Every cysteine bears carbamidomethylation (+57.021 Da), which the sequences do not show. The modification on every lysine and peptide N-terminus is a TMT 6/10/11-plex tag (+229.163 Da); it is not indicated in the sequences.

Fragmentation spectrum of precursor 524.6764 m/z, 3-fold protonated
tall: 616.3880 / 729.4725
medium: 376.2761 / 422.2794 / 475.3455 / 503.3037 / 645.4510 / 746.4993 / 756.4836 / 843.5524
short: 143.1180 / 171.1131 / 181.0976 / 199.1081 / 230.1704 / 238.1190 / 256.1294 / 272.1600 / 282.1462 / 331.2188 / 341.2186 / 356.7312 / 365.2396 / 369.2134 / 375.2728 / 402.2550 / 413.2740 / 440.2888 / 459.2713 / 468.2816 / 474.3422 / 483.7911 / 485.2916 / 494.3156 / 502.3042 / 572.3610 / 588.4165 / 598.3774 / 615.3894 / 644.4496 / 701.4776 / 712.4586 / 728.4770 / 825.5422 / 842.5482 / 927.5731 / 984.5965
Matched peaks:
  143.1180 int. GL-CO
  171.1131 int. GL
  181.0976 int. PT-H2O
  199.1081 int. PT
  230.1704 tag ion
  238.1190 int. PTG-H2O
  256.1294 int. PTG
  272.1600 int. TGL
  331.2188 b1
  365.2396 y5-NH3^2
  369.2134 int. IPTG
  376.2761 y1
  402.2550 b2
  413.2740 y6-H2O^2
  422.2794 y6^2
  468.2816 int. PTGLV
  475.3455 y2
  485.2916 b3-H2O
  503.3037 b3
  598.3774 b4-H2O
  616.3880 b4
  645.4510 y4
  701.4776 a5
  729.4725 b5
  746.4993 y5
  825.5422 y6-H2O
  843.5524 y6
  927.5731 b7
  984.5965 b8
Best match: TATLIPTGLVK - secure, 99%
Modified residues: only the fixed ones
Elemental formula: C67[13C]8H132N14[15N]2O19
Monoisotopic mass: 1571.0064 Da
Explained intensity: 88%
Backbone bonds with an ion: 10 of 10
Observed mass: 1571.007 Da
Peptide ends: one end was not made by the enzyme

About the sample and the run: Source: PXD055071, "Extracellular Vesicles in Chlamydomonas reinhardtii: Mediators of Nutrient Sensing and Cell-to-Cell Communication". Source organism: Chlamydomonas reinhardtii. Recorded for this sample: material: extracellular vesicles from culture medium. Cleavage enzyme: trypsin. MS2 spectra: HCD, acquired on Orbitrap Fusion.